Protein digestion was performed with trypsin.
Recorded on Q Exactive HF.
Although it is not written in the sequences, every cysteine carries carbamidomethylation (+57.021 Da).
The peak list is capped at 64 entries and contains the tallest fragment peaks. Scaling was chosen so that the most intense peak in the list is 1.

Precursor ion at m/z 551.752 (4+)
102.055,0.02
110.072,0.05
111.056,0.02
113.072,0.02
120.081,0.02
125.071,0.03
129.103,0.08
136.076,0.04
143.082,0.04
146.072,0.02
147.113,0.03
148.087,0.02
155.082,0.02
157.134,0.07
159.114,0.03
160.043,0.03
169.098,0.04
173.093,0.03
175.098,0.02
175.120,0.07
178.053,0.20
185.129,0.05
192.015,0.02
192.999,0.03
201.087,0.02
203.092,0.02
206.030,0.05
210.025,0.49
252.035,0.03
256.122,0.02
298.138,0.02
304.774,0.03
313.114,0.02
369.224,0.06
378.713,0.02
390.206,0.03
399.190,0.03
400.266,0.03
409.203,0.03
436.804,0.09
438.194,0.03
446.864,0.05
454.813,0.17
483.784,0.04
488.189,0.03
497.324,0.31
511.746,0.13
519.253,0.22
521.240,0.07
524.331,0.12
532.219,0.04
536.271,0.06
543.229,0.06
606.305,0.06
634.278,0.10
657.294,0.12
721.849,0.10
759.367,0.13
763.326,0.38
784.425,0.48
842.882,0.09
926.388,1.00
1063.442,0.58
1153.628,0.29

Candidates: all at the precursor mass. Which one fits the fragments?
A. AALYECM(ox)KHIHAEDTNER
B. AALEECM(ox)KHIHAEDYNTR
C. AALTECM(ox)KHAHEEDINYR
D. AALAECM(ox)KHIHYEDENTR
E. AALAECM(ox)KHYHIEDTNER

The answer is D.

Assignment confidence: near certain
Assignments:
- y1, 175.120
- y3, 390.206
- y4, 519.253
- y5, 634.278
- y7, 926.388
- y8, 1063.442
- y8^2, 532.219
- y10^2, 657.294
- b2, 143.082
- b7, 763.326
- b2-18, 125.071
- int(AL-28), 157.134
- int(AE-28), 173.093
- int(AL), 185.129
- int(AE), 201.087
- imm. E, 102.055
- imm. H, 110.072
- imm. Y, 136.076